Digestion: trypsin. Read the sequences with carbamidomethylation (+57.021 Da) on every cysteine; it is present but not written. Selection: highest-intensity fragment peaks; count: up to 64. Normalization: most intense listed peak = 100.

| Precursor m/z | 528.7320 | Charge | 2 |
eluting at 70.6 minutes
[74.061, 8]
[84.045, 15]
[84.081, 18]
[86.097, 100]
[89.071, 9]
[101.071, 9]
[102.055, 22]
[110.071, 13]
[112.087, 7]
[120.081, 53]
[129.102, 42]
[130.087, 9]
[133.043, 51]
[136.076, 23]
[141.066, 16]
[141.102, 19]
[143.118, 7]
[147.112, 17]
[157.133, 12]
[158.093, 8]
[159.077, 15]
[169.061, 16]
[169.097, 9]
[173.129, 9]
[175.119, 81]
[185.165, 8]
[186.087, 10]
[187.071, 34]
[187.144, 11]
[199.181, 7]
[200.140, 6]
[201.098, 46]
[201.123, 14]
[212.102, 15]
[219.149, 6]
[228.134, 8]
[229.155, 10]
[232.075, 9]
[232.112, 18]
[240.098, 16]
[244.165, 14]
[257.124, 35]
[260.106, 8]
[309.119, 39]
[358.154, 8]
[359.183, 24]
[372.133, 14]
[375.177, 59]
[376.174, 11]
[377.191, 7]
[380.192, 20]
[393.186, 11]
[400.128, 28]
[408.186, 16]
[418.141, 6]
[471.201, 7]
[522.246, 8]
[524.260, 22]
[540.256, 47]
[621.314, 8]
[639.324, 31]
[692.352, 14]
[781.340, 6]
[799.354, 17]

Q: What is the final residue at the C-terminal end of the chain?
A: Arginine (R).

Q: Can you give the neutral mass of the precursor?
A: The m/z less the proton mass (1.00728), all multiplied by 2, is 1055.449 Da.

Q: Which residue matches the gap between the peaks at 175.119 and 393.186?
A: The interval measures 218.067 and matches tryptophan (W) with dioxidation, residue mass 218.069.

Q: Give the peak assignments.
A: 175.119 y_1+, 393.186 y_2+, 540.256 y_3+, 639.324 y_4+, 799.354 y_5+, 187.071 b_2+, 418.141 b_4+, 158.093 y_1-NH3+, 375.177 y_2-H2O+, 522.246 y_3-H2O+, 621.314 y_4-H2O+, 169.061 b_2-H2O+, 240.098 b_3-H2O+, 400.128 b_4-H2O+, 102.055 a_1+, 159.077 a_2+, 84.045 imm E-H2O, 112.087 imm R-NH3, 120.081 imm F, 133.043 imm C(cam)

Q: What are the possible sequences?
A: EGACVFW(+31.99)R
How sure: 0.90
Other possibilities: nothing close

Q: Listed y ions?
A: y1, y2, y3, y4 and y5.

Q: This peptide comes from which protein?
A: Mucin-2 (MUC2, Q02817, Homo sapiens), residues 1105 to 1112.

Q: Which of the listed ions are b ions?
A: b2 and b4.

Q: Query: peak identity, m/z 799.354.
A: That peak, m/z 799.354, is y_5+: the last 5 residues (CVFWR), charge 1+.